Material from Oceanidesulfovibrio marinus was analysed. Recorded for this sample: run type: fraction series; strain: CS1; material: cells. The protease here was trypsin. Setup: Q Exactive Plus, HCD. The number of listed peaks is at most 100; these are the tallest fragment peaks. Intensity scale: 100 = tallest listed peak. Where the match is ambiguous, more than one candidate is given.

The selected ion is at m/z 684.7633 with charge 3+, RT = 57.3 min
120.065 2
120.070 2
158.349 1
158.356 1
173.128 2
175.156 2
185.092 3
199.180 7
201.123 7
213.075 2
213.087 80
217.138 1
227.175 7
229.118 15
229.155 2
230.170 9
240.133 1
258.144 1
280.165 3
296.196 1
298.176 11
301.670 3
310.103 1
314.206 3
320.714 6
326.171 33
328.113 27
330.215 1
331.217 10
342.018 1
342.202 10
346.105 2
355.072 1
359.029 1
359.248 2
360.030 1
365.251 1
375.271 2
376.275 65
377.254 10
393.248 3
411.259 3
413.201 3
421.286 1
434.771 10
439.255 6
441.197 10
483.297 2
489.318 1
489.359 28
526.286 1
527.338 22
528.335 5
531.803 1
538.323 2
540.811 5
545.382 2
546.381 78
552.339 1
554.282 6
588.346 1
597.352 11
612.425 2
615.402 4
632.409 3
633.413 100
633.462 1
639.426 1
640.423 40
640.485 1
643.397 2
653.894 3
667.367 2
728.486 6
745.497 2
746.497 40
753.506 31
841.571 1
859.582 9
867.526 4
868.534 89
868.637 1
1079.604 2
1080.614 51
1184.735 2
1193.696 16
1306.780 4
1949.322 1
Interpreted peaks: LS-28 internal (173.128), DP-28 internal (185.092), IL-28 internal (199.180), LS internal (201.123), DP internal (213.087), IL internal (227.175), LD internal (229.118), tag ion (230.170), LSG-18 internal (240.133), LSG internal (258.144), LLS-18 internal (296.196), LLS internal (314.206), LDP internal (326.171), DPD internal (328.113), b_1 (331.217), ILD internal (342.202), y_1-17 (359.248), y_1 (376.275), y_6-18(2+) (421.286), ILDP internal (439.255), LDPD internal (441.197), y_2 (489.359), b_3 (527.338), PVILD internal (538.323), y_3 (546.381), PDLLL internal (552.339), a_4 (612.425), y_4-18 (615.402), y_4 (633.413), b_4 (640.423), y_5-18 (728.486), y_5 (746.497), b_5 (753.506), y_6-18 (841.571), y_6 (859.582), b_6 (868.534), b_8 (1080.614), y_9 (1184.735), b_9 (1193.696), b_10 (1306.780)
Best match: (+229.16)-TPVILDPDLLLSGLK(+229.16), high
Modified residues: a TMT 6/10/11-plex tag on the N-terminus and a TMT 6/10/11-plex tag on K15
Molecular formula: C90[13C]8H168N18[15N]2O26
Mass error: +1.6 ppm
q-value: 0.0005
Source protein: Type III pantothenate kinase (coaX, A0ABX6NI80)
Organism: Oceanidesulfovibrio marinus
Measured neutral mass: 2051.268 Da